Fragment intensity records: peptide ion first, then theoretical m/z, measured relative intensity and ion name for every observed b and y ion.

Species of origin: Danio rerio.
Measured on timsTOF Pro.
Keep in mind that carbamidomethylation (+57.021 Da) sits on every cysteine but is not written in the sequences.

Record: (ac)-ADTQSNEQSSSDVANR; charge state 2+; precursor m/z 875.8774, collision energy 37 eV
289.162:20 <y2>
330.130:34 <b3>
360.199:23 <y3>
458.188:17 <b4>
459.267:67 <y4>
545.220:26 <b5>
574.294:23 <y5>
659.263:10 <b6>
661.326:10 <y6>
748.358:37 <y7>
788.306:34 <b7>
835.390:23 <y8>
916.364:100 <b8>
963.449:35 <y9>
1003.396:22 <b9>
1206.535:21 <y11>

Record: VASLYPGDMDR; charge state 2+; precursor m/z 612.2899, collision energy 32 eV
258.145:22 <b3>
290.146:8 <y2>
371.229:14 <b4>
421.186:19 <y3>
534.292:17 <b5>
536.213:4 <y4>
593.235:17 <y5>
631.345:4 <b6>
690.288:100 <y6>
853.351:31 <y7>
966.435:13 <y8>
1053.467:12 <y9>
1124.504:10 <y10>

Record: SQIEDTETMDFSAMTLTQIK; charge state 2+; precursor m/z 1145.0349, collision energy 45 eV
260.197:39 <y2>
329.182:69 <b3>
388.255:58 <y3>
458.225:65 <b4>
489.303:60 <y4>
573.251:32 <b5>
602.387:26 <y5>
674.299:100 <b6>
703.435:31 <y6>
803.342:51 <b7>
834.475:49 <y7>
904.389:31 <b8>
905.512:15 <y8>
992.544:12 <y9>
1254.640:28 <y11>

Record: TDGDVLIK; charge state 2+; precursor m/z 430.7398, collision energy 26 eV
260.197:37 <y2>
373.281:100 <y3>
389.130:54 <b4>
472.349:22 <y4>
587.376:35 <y5>
644.398:12 <y6>
759.425:77 <y7>